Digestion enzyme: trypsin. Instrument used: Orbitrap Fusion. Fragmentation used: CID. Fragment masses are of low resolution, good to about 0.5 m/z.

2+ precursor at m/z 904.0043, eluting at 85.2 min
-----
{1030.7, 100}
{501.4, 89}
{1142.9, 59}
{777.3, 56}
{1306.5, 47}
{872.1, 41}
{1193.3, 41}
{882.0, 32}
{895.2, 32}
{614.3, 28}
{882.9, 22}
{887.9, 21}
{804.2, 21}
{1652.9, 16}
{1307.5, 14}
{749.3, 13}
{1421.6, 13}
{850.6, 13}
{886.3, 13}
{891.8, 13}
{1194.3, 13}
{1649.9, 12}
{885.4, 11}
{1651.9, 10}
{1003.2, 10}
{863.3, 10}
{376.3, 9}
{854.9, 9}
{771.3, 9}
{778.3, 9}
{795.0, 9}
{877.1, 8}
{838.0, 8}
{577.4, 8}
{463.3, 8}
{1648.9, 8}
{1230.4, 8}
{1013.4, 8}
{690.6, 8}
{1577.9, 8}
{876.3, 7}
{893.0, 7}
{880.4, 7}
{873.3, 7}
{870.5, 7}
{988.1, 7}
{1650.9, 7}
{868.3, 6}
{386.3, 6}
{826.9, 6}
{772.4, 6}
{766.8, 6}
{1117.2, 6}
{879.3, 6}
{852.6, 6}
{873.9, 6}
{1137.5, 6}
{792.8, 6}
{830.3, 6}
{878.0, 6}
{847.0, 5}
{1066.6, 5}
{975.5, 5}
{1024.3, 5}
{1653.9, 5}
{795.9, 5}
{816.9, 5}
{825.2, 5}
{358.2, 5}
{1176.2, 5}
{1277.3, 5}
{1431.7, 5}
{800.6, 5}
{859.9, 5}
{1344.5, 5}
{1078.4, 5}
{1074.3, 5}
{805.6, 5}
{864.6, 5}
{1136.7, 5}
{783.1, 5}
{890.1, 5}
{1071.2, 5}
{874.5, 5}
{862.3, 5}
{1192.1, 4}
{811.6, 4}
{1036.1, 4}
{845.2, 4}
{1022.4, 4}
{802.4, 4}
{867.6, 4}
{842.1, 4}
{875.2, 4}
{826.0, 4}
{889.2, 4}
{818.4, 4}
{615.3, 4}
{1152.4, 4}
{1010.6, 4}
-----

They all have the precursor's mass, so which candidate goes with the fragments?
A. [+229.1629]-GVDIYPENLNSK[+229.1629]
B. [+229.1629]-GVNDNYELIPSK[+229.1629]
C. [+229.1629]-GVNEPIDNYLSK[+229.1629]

Option A.

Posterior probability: 0.99
Ions assigned: 376.3 y1+, 386.3 b2+, 463.3 y2+, 501.4 b3+, 577.4 y3+, 614.3 b4+, 615.3 b4+ isotope, 749.3 a5+, 777.3 b5+, 778.3 b5+ isotope, 804.2 y5+, 874.5 b6+, 895.2 precursor-H2O++, 1003.2 b7+, 1013.4 y7-NH3+, 1030.7 y7+, 1193.3 y8+, 1194.3 y8+ isotope, 1306.5 y9+, 1307.5 y9+ isotope, 1344.5 b10+, 1421.6 y10+, 1431.7 b11+